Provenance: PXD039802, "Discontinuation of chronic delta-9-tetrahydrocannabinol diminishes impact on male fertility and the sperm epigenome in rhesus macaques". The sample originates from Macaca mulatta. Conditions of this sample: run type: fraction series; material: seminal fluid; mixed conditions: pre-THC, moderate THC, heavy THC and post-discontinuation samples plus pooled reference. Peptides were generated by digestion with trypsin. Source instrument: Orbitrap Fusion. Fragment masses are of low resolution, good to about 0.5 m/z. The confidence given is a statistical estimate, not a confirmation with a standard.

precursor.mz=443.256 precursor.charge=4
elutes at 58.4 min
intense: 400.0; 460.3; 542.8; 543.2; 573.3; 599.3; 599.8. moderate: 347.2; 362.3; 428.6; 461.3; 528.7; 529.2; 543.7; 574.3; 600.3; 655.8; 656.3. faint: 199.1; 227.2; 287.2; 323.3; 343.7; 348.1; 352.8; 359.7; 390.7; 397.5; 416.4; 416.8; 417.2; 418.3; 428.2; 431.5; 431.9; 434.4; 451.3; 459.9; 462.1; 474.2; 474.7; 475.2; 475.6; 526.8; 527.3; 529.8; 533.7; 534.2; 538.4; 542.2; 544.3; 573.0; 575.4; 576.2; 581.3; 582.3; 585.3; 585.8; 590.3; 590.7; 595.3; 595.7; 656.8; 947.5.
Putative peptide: (+304.21)-LYHNDHILIATR (99%)
Elemental formula: C74[13C]7H129N21[15N]2O21
Theoretical neutral mass: 1768.9909 Da
Bond coverage: 7 of 11
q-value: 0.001
Measured neutral mass: 1768.995 Da
Assigned peaks: 347.2 (y3), 460.3 (y4), 573.3 (y5), 343.7 (y6++), 418.3 (b1), 581.3 (b2), 947.5 (b5), 542.8 (b6++), 362.3 (b6+++), 599.3 (b7++), 400.0 (b7+++), 656.3 (b8++), 461.3 (y4 M+1), 574.3 (y5 M+1), 582.3 (b2 M+1)